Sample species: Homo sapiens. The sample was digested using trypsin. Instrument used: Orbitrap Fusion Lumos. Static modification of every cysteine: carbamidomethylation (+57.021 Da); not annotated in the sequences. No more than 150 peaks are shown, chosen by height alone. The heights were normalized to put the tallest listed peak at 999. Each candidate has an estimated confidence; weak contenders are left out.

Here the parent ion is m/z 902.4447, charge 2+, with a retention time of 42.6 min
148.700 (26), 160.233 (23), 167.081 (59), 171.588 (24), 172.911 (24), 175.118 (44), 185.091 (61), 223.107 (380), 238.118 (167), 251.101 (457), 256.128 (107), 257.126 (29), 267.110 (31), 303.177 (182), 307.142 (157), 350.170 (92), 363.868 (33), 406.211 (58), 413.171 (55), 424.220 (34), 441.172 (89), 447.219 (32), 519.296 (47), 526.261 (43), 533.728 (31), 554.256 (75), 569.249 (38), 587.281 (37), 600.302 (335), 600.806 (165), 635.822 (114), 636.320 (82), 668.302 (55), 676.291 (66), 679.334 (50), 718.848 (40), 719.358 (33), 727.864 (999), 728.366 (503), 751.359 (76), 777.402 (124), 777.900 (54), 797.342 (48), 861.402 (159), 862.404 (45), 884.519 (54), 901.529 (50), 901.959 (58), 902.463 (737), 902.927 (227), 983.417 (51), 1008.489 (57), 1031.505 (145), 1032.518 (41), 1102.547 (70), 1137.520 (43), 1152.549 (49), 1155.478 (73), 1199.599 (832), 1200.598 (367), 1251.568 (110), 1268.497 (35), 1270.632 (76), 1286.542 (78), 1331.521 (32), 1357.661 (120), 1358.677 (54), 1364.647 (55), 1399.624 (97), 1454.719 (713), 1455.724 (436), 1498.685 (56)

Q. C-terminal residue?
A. R, arginine.

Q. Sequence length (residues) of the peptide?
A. 18 amino acid residues.

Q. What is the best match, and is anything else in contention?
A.
1. SYVPSAPAGLGKEEDAGR - 0.99

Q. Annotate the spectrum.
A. 727.864 y15++; 1199.599 y12; 1454.719 y15; 728.366 y15++ isotope; 251.101 b2; 1455.724 y15 isotope; 223.107 a2; 1200.598 y12 isotope; 600.302 y12++; 303.177 y3; 238.118 int(PSA-H2O); 600.806 y12++ isotope; 861.402 y8; 1031.505 y10; 777.402 y16++; 1357.661 y14; 635.822 y13++; 256.128 int(PSA); 350.170 b3; 636.320 y13++ isotope; 1270.632 y13; 751.359 b15++; 1102.547 y11; 676.291 y6; 185.091 int(PS); 167.081 int(PS-H2O); 777.900 y16++ isotope; 679.334 y14++; 862.404 y8 isotope; 175.118 y1; 587.281 b6-H2O; 424.220 int(PSAPA); 447.219 b4

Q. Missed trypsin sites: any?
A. 1, C-terminal to K12.

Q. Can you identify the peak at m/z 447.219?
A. You are looking at b4 at m/z 447.219, which corresponds to the first 4 residues (SYVP), charge 1+.

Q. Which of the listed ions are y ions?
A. y1, y3, y6, y8, y10, y11, y12, y13, y14, y15 and y16.

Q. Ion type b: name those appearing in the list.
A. b2, b3, b4 and b15.